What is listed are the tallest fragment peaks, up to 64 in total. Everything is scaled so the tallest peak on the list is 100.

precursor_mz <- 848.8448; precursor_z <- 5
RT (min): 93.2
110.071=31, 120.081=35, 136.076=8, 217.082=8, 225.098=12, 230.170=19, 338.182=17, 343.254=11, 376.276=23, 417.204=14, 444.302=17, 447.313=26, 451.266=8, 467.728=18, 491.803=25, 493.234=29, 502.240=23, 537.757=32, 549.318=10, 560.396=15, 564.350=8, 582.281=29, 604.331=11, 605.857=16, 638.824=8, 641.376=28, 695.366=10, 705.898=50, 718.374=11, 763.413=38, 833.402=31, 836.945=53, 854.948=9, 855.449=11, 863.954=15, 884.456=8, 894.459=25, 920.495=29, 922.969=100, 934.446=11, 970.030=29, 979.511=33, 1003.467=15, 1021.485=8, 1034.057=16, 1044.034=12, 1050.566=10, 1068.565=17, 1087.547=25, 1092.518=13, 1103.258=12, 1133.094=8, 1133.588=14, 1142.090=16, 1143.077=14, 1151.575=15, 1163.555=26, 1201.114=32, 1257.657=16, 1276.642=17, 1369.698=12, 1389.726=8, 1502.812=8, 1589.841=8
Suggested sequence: [+229.1629]-LTC[+57.0215]NDTSAALLISHIVQSEIGDFDEALDREHLAK[+229.1629]
ID confidence: 99%
Other contenders: n/a
Calculated monoisotopic mass: 4239.1887 Da | Precursor mass error: -0.3 ppm | Explained intensity: 83% | Source protein: FERM, ARHGEF and pleckstrin domain-containing protein 1 (Farp1, F8VPU2) | Observed mass: 4239.188 Da | Order not fixed by the main ion series: R29-H31
Fragment annotation: imm(H) (110.071); imm(F) (120.081); int DT (217.082); int SH (225.098); cleaved tag (230.170); int ISH (338.182); b1 (343.254); y1 (376.276); b2 (444.302); y2 (447.313); int LISH (451.266); y6²⁺ (491.803); y7²⁺ (549.318); y3 (560.396); b3 (604.331); y8²⁺ (605.857); y9²⁺ (641.376); y10²⁺ (705.898); b4 (718.374); y11²⁺ (763.413); b5 (833.402); y12²⁺ (836.945); b14-H2O²⁺ (854.948); b14-H2O²⁺+i (855.449); b14²⁺ (863.954); y21³⁺ (884.456); y13²⁺ (894.459); b15²⁺ (920.495); y14²⁺ (922.969); b6 (934.446); b16²⁺ (970.030); y15²⁺ (979.511); b7-H2O (1003.467); b7 (1021.485); b17²⁺ (1034.057); y16²⁺ (1044.034); b18-H2O²⁺ (1068.565); y17²⁺ (1087.547); b8 (1092.518); b19-H2O²⁺ (1133.094); b19-NH3²⁺ (1133.588); b19²⁺ (1142.090); y18²⁺ (1151.575); b9 (1163.555); y19²⁺ (1201.114); y20²⁺ (1257.657); b10 (1276.642); y22²⁺ (1369.698); b11 (1389.726); b12 (1502.812); b13 (1589.841)

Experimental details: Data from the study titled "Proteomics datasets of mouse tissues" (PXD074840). Sample source (organism): Mus musculus. Sample details: strain: C57BL/6N; sex: male and female mixed in TMT set. Digest: trypsin. Setup: Orbitrap Exploris 240, HCD.